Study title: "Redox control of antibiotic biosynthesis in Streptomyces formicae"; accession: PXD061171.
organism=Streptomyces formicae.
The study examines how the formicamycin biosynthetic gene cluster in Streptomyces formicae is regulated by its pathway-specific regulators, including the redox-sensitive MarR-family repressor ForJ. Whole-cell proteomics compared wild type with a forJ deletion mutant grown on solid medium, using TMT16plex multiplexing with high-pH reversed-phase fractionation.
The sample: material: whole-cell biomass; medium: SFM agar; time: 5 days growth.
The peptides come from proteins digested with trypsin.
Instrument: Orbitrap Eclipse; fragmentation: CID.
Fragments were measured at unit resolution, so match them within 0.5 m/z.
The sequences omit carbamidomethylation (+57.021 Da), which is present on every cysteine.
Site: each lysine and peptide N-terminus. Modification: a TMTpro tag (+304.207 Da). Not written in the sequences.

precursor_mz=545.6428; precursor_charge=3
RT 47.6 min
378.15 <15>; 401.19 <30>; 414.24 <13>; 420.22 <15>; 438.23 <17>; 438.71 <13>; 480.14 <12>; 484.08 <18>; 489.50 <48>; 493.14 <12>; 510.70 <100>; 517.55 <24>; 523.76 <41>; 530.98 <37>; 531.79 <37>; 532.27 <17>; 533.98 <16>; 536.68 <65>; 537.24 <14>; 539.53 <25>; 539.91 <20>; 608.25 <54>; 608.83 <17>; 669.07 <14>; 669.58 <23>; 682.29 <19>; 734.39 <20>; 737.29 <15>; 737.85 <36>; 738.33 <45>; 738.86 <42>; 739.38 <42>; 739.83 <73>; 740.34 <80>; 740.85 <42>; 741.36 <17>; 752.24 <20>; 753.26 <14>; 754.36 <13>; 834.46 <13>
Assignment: DSTGSLQTIRPR, 90%
Error: -0.4 ppm; Cleavages seen: 3 of 11; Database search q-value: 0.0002; Taxon: Streptomyces formicae; Neutral mass: 1633.907 Da; Residues the ladder does not order: S2-S5, L6-R10, P11-R12
Fragment annotation: {"b1": 420.22, "prec-H2O+++": 539.91, "y11++": 608.83, "b10++": 682.29, "b5-H2O": 734.39, "b5": 752.24}